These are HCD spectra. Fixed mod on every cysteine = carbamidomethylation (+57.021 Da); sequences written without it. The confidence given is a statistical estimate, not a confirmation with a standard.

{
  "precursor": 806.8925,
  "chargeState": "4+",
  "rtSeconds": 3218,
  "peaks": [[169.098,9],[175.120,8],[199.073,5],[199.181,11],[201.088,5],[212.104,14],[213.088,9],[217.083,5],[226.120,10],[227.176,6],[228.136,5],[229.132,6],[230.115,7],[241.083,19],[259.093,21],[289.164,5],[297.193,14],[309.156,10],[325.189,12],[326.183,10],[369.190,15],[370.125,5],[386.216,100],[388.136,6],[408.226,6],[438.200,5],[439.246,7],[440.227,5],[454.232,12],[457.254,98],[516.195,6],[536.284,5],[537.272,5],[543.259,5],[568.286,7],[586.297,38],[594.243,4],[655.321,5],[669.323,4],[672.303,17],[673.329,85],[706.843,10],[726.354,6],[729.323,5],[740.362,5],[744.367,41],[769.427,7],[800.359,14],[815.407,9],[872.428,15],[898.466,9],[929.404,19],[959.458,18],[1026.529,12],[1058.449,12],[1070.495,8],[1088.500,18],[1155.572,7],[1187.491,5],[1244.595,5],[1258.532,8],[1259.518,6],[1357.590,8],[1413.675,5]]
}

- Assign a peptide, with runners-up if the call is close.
  LLPPNSFEGAEEEAVQTPAGVESGAASEAPGGR
Assignment confidence: 0.99

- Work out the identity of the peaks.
  - 175.120: y(1)
- 289.164: y(3)
- 386.216: y(4)
- 457.254: y(5)
- 229.132: y(5) 2+
- 586.297: y(6)
- 673.329: y(7)
- 744.367: y(8)
- 815.407: y(9)
- 872.428: y(10)
- 959.458: y(11)
- 1088.500: y(12)
- 1244.595: y(14)
- 706.843: y(16) 2+
- 227.176: b(2)
- 769.427: b(7)
- 898.466: b(8)
- 1026.529: b(10)
- 1155.572: b(11)
- 369.190: y(4)-NH3
- 440.227: y(5)-NH3
- 568.286: y(6)-H2O
- 655.321: y(7)-H2O
- 726.354: y(8)-H2O
- 1070.495: y(12)-H2O
- 199.181: a(2)
- 169.098: internal PA
- 199.073: internal ES-H2O
- 201.088: internal AE
- 212.104: internal PN
- 217.083: internal ES
- 226.120: internal PAG
- 228.136: internal VQ
- 230.115: internal QT
- 241.083: internal EE-H2O
- 259.093: internal EE
- 309.156: internal PPN
- 325.189: internal PAGV
- 370.125: internal EEE-H2O
- 388.136: internal EEE
- 454.232: internal PAGVE
- 543.259: internal PPNSF
- 672.303: internal PPNSFE

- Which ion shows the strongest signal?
  m/z 386.216: y(4), the last 4 residues (PGGR), charge 1+.

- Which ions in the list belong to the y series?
  y1, y3, y4, y5, y6, y7, y8, y9, y10, y11, y12, y14 and y16.

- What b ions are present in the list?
  b2, b7, b8, b10 and b11.

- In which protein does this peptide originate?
  LBH domain-containing protein 1 (LBHD1, Q9BQE6), residues 198 to 230.